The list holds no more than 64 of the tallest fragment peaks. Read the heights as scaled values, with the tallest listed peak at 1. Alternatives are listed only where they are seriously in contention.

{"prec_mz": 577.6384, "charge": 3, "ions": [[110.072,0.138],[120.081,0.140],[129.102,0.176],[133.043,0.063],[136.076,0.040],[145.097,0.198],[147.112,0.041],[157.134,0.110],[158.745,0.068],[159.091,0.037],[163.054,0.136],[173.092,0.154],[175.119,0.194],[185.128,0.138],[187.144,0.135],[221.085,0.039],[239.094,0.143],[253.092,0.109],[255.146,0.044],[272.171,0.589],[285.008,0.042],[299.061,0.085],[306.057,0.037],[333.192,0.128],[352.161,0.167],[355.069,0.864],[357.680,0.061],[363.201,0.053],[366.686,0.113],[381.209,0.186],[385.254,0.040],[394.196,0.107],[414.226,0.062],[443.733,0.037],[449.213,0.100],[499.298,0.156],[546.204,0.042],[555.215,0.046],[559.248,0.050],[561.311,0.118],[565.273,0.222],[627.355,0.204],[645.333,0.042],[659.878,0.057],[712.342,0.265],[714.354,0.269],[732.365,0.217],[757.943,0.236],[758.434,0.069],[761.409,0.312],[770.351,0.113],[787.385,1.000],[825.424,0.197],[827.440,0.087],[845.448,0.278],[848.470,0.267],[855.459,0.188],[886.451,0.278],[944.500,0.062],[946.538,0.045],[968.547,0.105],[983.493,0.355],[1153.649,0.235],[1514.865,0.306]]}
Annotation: 110.072 = immonium H, 133.043 = immonium C(cam), 175.119 = y1+, 253.092 = b2+, 255.146 = y2-NH3+, 272.171 = y2+, 352.161 = b3+, 357.680 = b7-H2O++, 366.686 = b7++, 381.209 = internal PPVS, 385.254 = y3+, 394.196 = y6++, 414.226 = b8-H2O++, 443.733 = y7++, 449.213 = b4+, 499.298 = y4+, 627.355 = y5+, 645.333 = b6+, 714.354 = b7-H2O+, 732.365 = b7+, 787.385 = y6+, 827.440 = b8-H2O+, 845.448 = b8+, 886.451 = y7+
Peptide: DHVPPVSLVC[+57.0215]QNIPR (0.99)
Modifications: carbamidomethylation on C10 | Molecular formula: C75H123N23O22S | Theoretical neutral mass: 1729.8934 Da | Bonds covered: 12 of 14 | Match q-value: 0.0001

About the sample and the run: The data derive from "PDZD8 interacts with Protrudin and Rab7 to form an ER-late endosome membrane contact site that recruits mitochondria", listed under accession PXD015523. The sample was taken from Homo sapiens. Experimental condition: strain: HCT116; material: cells; treatment: DSP crosslinking; extract: immunoprecipitation, on-bead tryptic digest. Proteolysis was carried out with trypsin. The instrument in this experiment was Q Exactive Plus. Multiply charged fragments may be listed at their singly charged m/z, since the data were charge-deconvoluted.